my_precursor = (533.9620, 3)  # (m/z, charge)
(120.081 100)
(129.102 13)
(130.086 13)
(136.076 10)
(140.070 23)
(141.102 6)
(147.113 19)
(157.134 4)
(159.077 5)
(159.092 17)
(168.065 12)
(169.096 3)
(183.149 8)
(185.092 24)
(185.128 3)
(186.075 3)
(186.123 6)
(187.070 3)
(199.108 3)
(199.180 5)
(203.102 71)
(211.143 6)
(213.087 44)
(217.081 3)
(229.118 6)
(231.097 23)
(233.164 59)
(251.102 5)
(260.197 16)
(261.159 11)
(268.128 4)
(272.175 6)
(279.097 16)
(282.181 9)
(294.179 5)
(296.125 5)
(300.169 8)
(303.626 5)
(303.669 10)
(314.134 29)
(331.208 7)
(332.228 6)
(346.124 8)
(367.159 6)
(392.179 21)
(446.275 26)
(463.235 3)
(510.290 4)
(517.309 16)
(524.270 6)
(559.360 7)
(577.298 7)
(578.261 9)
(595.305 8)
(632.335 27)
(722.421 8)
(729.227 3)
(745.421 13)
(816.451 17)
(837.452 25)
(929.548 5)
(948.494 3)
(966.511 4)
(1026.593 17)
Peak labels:
147.113  y1 +K
332.228  y2 +K[+57.0215]
446.275  y3 +N
517.309  y4 +A
632.335  y5 +D
745.421  y6 +L
816.451  y7 +A
929.548  y8 +L
1026.593  y9 +P
261.159  b2 +LF
129.102  y1-H2O
130.086  y1-NH3
837.452  b8-H2O
233.164  a2
157.134  internal LA-CO
159.077  internal DA-CO
183.149  internal PL-CO
185.092  internal PD-CO
185.128  internal LA
187.070  internal DA
199.108  internal TP
211.143  internal PL
213.087  internal PD
217.081  internal DT
229.118  internal LD
282.181  internal PLA
296.125  internal PDT-H2O
300.169  internal NK[+57.0215]
314.134  internal PDT
510.290  internal PLALD
524.270  internal PDTPL
595.305  internal PDTPLA
120.081  immonium F
Call: LFPDTPLALDANK[+57.0215]K (high)
Formula: C73H118N18O22
Calculated mass: 1598.8668 Da
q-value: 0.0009
Source protein: Interleukin enhancer-binding factor 3 (ILF3, Q12906)
Taxon: Homo sapiens
Observed mass: 1598.864 Da

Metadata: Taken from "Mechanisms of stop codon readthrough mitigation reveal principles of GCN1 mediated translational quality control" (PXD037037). Species listed for the study: Caenorhabditis elegans and Homo sapiens. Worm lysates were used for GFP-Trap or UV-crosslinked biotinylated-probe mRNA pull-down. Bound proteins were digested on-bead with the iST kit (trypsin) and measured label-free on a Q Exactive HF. The sample was digested using trypsin. Instrument used: Q Exactive HF. Fragmentation used: HCD.